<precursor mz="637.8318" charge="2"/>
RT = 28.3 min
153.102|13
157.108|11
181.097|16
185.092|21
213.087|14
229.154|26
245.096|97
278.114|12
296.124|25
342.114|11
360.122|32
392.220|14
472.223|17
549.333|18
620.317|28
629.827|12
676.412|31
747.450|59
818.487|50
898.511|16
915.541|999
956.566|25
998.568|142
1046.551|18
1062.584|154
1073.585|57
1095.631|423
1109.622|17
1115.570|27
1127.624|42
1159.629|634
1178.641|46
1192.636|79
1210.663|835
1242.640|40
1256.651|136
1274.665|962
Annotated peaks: 229.154 (y2); 392.220 (y3); 676.412 (y5); 747.450 (y6); 818.487 (y7); 915.541 (y8); 1062.584 (y9); 1159.629 (y10); 213.087 (b2); 360.122 (b3); 898.511 (y8-17); 1095.631 (y10-64); 296.124 (b3-64); 342.114 (b3-18); 185.092 (a2)
Proposed peptides:
1. DPM[+15.9949]PAAKRYPL 0.99
Modifications: oxidation on M3; Theoretical neutral mass: 1273.6489 Da; Error: +0.1 ppm; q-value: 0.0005; Protein match: von Willebrand factor A domain-containing protein 5B1 (VWA5B1, Q5TIE3); Taxon: Homo sapiens; Residues whose order the peaks leave open: K7-R8, P10-L11

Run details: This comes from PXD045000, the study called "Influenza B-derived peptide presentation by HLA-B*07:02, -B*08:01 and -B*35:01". Taxonomy: Homo sapiens. Sample details: strain: C1R.B*07:02; material: B-lymphoblastoid cells; genotype: transfected with HLA-B*07:02; treatment: uninfected; extract: HLA class I peptides immunopurified with W6/32 antibody; fraction: pool 5. The analysis was done without digesting the sample with a protease. Measurements were performed with Q Exactive as the instrument.